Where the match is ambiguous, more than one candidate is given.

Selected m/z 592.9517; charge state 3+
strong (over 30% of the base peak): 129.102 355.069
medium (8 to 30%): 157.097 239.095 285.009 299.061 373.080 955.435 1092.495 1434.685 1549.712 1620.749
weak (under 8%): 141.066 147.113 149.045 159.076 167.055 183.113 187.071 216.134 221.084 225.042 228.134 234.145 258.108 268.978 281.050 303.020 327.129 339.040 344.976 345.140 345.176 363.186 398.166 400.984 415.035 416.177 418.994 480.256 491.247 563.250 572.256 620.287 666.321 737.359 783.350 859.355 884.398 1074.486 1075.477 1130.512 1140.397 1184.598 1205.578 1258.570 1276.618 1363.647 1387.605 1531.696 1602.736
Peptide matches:
- GVADASAIHATYEQESK (firm, 99%)
Calculated mass: 1775.8326 Da; Mass error: +0.4 ppm; Intensity explained: 45%; Bonds covered: 15 of 16; From protein: Putative rhomboid family protein (NVIE_029200, A0A060HNY9); Position in protein: 276-292; Order not fixed by the main ion series: G1-V2
Ions assigned:
147.11 → y1 +K
234.15 → y2 +S
363.19 → y3 +E
491.25 → y4 +Q
620.29 → y5 +E
783.35 → y6 +Y
884.40 → y7 +T
955.44 → y8 +A
1092.50 → y9 +H
1205.58 → y10 +I
1276.62 → y11 +A
1363.65 → y12 +S
1434.69 → y13 +A
1549.71 → y14 +D
1620.75 → y15 +A
157.10 → b2 +GV
228.13 → b3 +A
216.13 → y2-18
345.18 → y3-18
1074.49 → y9-18
1075.48 → y9-17
1531.70 → y14-18
1602.74 → y15-18
129.10 → a2
141.07 → AS-18 internal
159.08 → AS internal
187.07 → AD internal
258.11 → EQ internal
327.13 → QES-18 internal
345.14 → QES internal

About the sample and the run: Sample origin: Nitrososphaera viennensis EN76. The sample: strain: EN76; material: membrane fraction; medium: freshwater medium with ammonium chloride and pyruvate; setting: continuous bioreactor culture; extract: n-dodecyl-beta-D-maltoside solubilised membrane proteins, gel bands. Proteins were subjected to digestion with trypsin. Analysis was carried out on Q Exactive HF. These are deconvoluted peaks, so an ion of higher charge, the precursor included, can appear at its 1+ m/z.